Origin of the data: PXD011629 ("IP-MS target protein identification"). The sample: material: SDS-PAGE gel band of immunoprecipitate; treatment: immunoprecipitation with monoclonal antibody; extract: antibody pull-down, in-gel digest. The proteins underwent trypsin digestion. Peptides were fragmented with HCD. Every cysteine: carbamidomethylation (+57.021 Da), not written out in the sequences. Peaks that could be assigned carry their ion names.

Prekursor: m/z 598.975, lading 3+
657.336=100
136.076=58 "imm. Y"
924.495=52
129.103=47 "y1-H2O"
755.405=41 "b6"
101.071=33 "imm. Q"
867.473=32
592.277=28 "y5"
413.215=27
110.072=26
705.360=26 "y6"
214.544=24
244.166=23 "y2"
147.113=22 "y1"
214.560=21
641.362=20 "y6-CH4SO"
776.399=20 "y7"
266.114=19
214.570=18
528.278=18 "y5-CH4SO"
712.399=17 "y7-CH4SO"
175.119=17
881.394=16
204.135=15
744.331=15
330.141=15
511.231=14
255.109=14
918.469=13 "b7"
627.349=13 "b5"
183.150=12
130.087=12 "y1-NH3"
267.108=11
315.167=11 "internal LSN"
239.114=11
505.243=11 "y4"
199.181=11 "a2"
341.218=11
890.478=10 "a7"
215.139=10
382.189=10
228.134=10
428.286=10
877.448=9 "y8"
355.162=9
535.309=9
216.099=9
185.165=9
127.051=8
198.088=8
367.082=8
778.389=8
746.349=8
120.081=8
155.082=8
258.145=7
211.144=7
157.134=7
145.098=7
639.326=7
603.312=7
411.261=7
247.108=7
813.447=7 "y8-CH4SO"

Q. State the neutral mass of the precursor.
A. Computed: 1793.903 Da. Method: (m/z − 1.00728) × 3.

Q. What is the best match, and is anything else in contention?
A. IIRDEQYTALSNM(ox)PK
Probability correct: 99%
Further peaks fit a co-eluting peptide: GSQGPLPFHEK, 2+, precursor 598.81. Ions: b4 at 330.141, y3 at 413.215, y5 at 657.336, y7 at 867.473, y8 at 924.495